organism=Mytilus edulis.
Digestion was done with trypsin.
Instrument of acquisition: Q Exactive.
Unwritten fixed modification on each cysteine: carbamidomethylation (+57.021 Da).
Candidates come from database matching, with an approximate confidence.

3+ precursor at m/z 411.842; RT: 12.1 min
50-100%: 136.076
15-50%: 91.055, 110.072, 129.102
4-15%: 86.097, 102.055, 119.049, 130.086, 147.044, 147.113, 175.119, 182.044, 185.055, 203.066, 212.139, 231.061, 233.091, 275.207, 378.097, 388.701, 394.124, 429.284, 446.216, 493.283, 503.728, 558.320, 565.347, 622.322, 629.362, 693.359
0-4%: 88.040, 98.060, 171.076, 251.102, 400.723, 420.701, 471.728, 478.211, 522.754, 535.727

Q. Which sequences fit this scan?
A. YDDM[Oxidation]AEAM[Oxidation]KK - 0.99

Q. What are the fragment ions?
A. {"y1": 147.113, "y2": 275.207, "y4": 493.283, "y5": 622.322, "y6": 693.359, "y7(2+)": 420.701, "y8(2+)": 478.211, "y9(2+)": 535.727, "b3": 394.124, "y1-H2O": 129.102, "y1-NH3": 130.086, "y4-CH4SO": 429.284, "y5-CH4SO": 558.320, "y6-CH4SO": 629.362, "y7-CH4SO(2+)": 388.701, "y8-CH4SO(2+)": 446.216, "y9-CH4SO(2+)": 503.728, "a2": 251.102, "int DD-CO": 203.066, "int DD": 231.061, "int DDM[Oxidation]": 378.097, "Imm-D": 88.040, "Imm-E": 102.055, "Imm-Y": 136.076}

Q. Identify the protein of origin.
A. YWHAB_Q_Z (MEDL_691, A0A8S3PR18), residues 26 to 35.